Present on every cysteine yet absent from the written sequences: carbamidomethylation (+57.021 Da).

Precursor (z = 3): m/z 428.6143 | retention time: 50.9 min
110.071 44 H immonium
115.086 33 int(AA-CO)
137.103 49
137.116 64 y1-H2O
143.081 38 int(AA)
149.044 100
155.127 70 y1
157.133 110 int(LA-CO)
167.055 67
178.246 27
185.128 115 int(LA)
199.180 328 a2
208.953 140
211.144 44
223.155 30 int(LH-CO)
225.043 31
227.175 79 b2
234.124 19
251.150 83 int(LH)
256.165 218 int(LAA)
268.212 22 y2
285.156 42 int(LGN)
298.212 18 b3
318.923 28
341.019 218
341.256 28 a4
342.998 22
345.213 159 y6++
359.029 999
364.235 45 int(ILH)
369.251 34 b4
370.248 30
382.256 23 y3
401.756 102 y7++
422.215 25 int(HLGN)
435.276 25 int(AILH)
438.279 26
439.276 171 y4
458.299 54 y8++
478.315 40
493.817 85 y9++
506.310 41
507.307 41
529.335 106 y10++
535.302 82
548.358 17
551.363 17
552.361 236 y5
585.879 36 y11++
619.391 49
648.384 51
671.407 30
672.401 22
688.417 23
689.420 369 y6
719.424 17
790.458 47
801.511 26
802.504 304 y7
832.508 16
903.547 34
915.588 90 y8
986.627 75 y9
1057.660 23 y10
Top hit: ILAAILHLGNLK(+8)
Est. probability: 0.99
Modified residues: a heavy SILAC label on K12; Molecular formula: C54[13C]6H106N14[15N]2O14; Mass error: -0.4 ppm; Bonds covered: 11 of 11; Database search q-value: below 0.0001; Protein match: Unconventional myosin-Id (MYO1D, O94832); Position in protein: 270-281; Species: Homo sapiens

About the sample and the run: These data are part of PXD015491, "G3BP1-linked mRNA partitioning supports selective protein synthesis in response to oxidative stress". Material from Homo sapiens was analysed. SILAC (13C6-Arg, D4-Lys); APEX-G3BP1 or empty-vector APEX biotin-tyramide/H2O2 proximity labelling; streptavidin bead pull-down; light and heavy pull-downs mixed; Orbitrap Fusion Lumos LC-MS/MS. Experimental condition: strain: PC-3; material: cells; extract: streptavidin pull-down of APEX-biotinylated proteins; silac mix: light empty-vector APEX control and heavy APEX-G3BP1. Protease: trypsin. The fragmentation method was HCD, and the measurements were made on Orbitrap Fusion Lumos.